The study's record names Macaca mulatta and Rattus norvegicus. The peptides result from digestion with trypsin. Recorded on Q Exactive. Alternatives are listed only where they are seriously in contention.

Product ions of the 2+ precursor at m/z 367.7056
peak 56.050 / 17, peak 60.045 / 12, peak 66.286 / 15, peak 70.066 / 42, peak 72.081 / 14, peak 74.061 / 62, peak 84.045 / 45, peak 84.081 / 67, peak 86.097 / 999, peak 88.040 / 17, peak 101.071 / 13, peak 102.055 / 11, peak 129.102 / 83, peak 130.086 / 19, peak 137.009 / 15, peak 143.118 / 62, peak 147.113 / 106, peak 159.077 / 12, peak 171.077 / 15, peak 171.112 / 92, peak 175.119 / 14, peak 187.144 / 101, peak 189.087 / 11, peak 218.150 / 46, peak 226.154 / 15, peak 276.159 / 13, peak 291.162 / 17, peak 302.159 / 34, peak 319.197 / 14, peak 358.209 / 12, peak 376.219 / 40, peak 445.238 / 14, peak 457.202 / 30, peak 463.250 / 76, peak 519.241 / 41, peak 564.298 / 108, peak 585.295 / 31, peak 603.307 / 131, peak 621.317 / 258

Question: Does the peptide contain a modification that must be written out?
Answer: No.

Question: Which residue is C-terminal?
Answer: K, lysine.

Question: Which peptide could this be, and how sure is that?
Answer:
#1 LGTSGTAK [confident, 99%]

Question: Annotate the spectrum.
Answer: 60.045: imm(S), 74.061: imm(T), 84.081: imm(K-NH3), 86.097: imm(L/I), 129.102: y1-H2O, 130.086: y1-NH3, 143.118: a2, 147.113: y1, 159.077: internal GT, 171.077: internal TS-H2O, 171.112: b2, 189.087: internal TS, 218.150: y2, 302.159: y7-H2O^2+, 319.197: y3, 358.209: y4-H2O, 376.219: y4, 445.238: y5-H2O, 463.250: y5, 564.298: y6, 603.307: y7-H2O, 621.317: y7

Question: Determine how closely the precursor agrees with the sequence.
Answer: The deviation from the calculated m/z of 367.7058 is -0.5 ppm.

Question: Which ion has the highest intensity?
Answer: Peak m/z 86.097 -> imm(L/I): the immonium ion of leucine or isoleucine.